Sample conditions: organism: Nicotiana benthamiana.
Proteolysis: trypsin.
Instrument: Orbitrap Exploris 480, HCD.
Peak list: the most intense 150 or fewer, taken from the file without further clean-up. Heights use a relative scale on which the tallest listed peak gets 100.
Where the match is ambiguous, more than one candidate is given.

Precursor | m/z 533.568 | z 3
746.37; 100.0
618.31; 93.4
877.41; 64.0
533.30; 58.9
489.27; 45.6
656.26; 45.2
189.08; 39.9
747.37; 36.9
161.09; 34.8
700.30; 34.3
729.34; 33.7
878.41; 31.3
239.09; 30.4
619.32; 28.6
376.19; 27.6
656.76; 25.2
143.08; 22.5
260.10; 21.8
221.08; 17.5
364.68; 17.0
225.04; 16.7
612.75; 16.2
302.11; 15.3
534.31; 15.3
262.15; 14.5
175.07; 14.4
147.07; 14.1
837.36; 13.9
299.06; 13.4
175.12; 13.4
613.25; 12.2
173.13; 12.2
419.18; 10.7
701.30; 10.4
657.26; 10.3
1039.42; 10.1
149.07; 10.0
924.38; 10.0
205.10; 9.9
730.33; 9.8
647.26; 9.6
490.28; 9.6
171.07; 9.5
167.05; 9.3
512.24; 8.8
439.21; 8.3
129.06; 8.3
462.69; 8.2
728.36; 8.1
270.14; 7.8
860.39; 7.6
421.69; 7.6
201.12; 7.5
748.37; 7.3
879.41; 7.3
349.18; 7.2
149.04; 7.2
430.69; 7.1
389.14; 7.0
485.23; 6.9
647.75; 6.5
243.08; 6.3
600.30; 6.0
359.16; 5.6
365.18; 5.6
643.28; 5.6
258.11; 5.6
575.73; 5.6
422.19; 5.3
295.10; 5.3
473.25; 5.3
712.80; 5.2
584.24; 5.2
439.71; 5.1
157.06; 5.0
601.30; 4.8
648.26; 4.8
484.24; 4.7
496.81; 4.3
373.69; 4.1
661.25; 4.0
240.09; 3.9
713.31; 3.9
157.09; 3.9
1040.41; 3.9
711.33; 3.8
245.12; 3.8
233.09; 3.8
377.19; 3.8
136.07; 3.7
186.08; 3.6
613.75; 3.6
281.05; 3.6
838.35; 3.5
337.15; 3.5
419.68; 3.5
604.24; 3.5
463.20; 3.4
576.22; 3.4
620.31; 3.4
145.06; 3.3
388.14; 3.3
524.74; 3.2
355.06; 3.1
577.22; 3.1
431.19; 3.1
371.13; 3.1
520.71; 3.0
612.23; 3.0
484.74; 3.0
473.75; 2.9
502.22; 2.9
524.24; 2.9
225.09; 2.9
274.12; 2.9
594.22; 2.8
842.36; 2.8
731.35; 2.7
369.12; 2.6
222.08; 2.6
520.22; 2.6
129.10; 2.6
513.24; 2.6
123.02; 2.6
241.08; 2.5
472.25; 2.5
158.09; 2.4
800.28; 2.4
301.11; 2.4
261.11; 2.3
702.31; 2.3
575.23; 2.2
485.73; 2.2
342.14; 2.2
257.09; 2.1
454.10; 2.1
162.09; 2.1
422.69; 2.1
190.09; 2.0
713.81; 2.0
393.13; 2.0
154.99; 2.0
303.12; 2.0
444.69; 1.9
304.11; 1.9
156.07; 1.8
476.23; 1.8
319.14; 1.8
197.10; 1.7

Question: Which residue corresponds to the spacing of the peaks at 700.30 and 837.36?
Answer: Observed difference: 137.06. Matching residue: histidine (H). Residue mass: 137.06.

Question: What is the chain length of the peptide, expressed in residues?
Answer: The peptide has 15 residues.

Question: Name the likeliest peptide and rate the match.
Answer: SSLSGQDSHGMYSSR (99%)

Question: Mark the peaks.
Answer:
136.07 immonium Y
147.07 a2
157.06 b2-H2O
158.09 y1-NH3
175.07 b2
175.12 y1
245.12 y2-NH3
262.15 y2
270.14 b3-H2O
301.11 internal GQD
342.14 y6-NH3++
349.18 y3
388.14 internal SGQD
419.18 y7++
419.68 y7++ isotope
462.69 y8++
463.20 y8++ isotope
512.24 y4
513.24 y4 isotope
520.22 y9++
575.23 y10-H2O++
575.73 y10-NH3++
584.24 y10++
604.24 y11-NH3++
612.75 y11++
613.25 y11++ isotope
613.75 y11++ 2nd isotope
643.28 y5
647.26 y12-H2O++
647.75 y12-H2O++ isotope
648.26 y12-H2O++ 2nd isotope
656.26 y12++
656.76 y12++ isotope
657.26 y12++ 2nd isotope
700.30 y6
701.30 y6 isotope
702.31 y6 2nd isotope
712.80 y13++
713.31 y13++ isotope
713.81 y13++ 2nd isotope
837.36 y7
838.35 y7 isotope
924.38 y8
1039.42 y9
Further peaks fit a co-eluting peptide: STMQELNSR, 2+, precursor 533.25. Ions: b2 189.08, y3 376.19, y4 489.27, b5 577.22, y5 618.31, y6 746.37, y7 877.41